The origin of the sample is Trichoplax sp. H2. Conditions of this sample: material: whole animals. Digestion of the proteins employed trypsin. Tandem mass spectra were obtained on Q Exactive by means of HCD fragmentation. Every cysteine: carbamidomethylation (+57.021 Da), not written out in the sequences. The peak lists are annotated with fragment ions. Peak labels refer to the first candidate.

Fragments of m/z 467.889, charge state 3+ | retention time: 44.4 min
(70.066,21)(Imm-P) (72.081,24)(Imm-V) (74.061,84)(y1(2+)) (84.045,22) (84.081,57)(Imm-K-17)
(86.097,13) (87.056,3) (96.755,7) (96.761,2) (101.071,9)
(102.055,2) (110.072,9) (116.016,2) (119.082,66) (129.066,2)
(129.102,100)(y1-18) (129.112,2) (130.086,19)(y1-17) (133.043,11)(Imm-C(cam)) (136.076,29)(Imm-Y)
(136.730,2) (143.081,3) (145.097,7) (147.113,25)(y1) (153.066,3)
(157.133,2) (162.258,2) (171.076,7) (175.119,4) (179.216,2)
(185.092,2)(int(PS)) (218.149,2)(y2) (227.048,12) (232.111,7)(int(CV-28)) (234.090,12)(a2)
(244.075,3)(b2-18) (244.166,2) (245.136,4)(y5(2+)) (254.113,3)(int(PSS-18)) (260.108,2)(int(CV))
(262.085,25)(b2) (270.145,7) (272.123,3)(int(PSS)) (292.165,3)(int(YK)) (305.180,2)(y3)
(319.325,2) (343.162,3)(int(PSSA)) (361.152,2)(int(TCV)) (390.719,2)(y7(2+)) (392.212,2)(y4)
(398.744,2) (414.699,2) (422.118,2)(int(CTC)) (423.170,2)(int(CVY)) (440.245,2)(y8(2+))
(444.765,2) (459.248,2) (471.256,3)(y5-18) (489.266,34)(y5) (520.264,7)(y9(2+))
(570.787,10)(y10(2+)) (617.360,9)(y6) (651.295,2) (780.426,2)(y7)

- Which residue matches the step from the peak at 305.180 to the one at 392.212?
  Observed difference: 87.032. Matching residue: serine (S). Residue mass: 87.032.

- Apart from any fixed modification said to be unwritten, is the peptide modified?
  No modifications to list.

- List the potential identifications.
  TCTCVYKPSSAK
ID confidence: firm
Runners-up: none close

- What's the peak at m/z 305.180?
  The ion y3 gives the peak at m/z 305.180; it corresponds to the last 3 residues (SAK), charge 1+.

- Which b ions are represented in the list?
  b2.

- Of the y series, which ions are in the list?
  y1, y2, y3, y4, y5, y6, y7, y8, y9 and y10.

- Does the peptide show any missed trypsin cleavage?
  No missed sites.